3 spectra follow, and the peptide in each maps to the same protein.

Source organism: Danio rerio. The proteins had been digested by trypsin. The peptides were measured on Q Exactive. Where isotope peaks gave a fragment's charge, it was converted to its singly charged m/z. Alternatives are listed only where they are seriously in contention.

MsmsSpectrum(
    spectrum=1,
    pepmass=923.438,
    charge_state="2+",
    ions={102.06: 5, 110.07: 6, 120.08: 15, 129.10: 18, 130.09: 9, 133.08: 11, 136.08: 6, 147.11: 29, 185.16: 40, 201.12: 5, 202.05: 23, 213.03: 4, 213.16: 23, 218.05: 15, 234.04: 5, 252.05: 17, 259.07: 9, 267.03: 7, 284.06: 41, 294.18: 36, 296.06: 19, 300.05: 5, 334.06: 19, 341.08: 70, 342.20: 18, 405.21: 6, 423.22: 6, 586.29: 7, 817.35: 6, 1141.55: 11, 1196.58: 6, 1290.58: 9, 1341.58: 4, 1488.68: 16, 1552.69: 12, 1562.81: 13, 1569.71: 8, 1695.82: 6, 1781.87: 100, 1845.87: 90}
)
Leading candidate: LVEVDSGRQM[Oxidation]EYEFK (confidence 0.99)
Explained peaks: 147.11 is y1, 294.18 is y2, 423.22 is y3, 586.29 is y4, 1290.58 is y10, 817.35 is y13^2+, 213.16 is b2, 342.20 is b3, 1552.69 is b13, 129.10 is y1-H2O, 130.09 is y1-NH3, 405.21 is y3-H2O, 1569.71 is y13-CH4SO, 1196.58 is b11-CH4SO, 185.16 is a2, 1845.87 is parent, 102.06 is immonium E, 120.08 is immonium F, 136.08 is immonium Y

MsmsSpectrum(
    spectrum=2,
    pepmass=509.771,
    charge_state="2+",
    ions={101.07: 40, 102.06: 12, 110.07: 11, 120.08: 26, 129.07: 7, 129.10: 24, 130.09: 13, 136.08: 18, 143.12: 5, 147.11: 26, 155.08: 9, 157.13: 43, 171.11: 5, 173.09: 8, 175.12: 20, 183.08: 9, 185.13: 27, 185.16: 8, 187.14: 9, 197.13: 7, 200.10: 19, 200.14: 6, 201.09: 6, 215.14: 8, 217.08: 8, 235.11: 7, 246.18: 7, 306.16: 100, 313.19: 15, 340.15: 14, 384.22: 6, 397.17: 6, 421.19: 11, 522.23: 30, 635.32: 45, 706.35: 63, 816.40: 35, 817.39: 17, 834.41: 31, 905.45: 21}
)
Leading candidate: LAQALTDMR (confidence 0.99)
Explained peaks: 175.12 is y1, 306.16 is y2, 421.19 is y3, 522.23 is y4, 635.32 is y5, 706.35 is y6, 834.41 is y7, 905.45 is y8, 185.13 is b2, 313.19 is b3, 384.22 is b4, 816.40 is y7-H2O, 817.39 is y7-NH3, 157.13 is a2, 187.14 is int. LT-CO, 197.13 is int. LT-H2O, 200.10 is int. AQ, 215.14 is int. LT, 217.08 is int. TD, 101.07 is immonium Q

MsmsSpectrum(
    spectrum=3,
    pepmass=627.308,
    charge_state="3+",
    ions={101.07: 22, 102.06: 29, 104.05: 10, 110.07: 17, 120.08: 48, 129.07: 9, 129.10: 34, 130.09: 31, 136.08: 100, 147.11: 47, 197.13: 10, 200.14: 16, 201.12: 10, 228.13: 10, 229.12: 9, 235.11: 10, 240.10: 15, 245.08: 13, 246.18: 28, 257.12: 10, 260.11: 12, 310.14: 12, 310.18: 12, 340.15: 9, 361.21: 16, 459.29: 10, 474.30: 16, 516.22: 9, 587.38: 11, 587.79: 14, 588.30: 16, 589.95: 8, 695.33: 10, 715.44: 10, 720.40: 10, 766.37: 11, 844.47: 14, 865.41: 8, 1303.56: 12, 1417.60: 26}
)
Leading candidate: MQQQLDEYEQLLDVK (confidence 0.99)
Explained peaks: 147.11 is y1, 246.18 is y2, 361.21 is y3, 474.30 is y4, 587.38 is y5, 715.44 is y6, 844.47 is y7, 260.11 is b2, 516.22 is b4, 129.10 is y1-H2O, 130.09 is y1-NH3, 201.12 is int. LD-CO, 229.12 is int. LD, 245.08 is int. DE, 257.12 is int. QQ, 101.07 is immonium Q, 102.06 is immonium E, 104.05 is immonium M, 136.08 is immonium Y

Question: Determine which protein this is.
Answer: Lamin-B1 isoform X1 (lmnb1, A0AC58GIK1).

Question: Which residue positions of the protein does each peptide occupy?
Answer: LVEVDSGRQMEYEFK (228-242), LAQALTDMR (243-251), MQQQLDEYEQLLDVK (354-368).

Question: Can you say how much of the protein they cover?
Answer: Coverage by residue: 39 of 588 (7%).